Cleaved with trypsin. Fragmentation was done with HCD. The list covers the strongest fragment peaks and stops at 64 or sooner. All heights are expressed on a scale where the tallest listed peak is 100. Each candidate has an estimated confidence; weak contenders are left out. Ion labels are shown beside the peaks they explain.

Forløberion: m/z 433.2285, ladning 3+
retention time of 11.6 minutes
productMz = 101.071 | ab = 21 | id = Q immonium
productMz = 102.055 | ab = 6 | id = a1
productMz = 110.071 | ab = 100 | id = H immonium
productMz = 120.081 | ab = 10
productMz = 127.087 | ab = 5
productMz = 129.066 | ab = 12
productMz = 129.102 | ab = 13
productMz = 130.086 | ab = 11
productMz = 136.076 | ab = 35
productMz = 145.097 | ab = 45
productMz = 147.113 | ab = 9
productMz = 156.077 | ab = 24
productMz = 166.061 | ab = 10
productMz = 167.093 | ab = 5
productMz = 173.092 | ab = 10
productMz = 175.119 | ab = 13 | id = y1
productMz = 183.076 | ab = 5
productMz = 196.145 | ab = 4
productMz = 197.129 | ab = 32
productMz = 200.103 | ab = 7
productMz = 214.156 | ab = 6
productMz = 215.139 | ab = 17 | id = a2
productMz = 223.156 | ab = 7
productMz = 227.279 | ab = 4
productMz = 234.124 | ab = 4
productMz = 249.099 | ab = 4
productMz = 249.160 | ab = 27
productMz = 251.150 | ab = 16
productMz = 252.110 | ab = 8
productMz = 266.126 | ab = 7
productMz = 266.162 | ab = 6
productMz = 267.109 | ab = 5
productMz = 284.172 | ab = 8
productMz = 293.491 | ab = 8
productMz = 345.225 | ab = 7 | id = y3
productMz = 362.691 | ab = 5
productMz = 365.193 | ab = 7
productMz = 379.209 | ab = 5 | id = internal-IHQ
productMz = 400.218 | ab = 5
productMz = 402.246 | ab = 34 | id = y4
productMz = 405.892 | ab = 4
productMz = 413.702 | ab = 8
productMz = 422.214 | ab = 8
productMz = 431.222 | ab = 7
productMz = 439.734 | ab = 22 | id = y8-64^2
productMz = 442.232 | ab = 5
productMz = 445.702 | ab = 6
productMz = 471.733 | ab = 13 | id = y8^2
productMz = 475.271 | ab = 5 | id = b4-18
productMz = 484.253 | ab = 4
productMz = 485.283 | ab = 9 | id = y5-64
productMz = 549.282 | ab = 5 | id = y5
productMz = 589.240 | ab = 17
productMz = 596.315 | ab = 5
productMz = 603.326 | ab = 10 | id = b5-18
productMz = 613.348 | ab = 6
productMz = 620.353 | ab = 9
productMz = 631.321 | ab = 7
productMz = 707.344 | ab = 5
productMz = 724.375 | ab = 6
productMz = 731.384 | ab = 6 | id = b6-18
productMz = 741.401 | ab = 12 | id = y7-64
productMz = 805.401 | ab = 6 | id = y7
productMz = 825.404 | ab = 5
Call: EIIHQQM[+15.9949]GGLR
How sure: very high
Mods: oxidation on M7
Intensity explained: 38%
Backbone bonds with an ion: 6 of 10
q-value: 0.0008
Observed mass: 1296.664 Da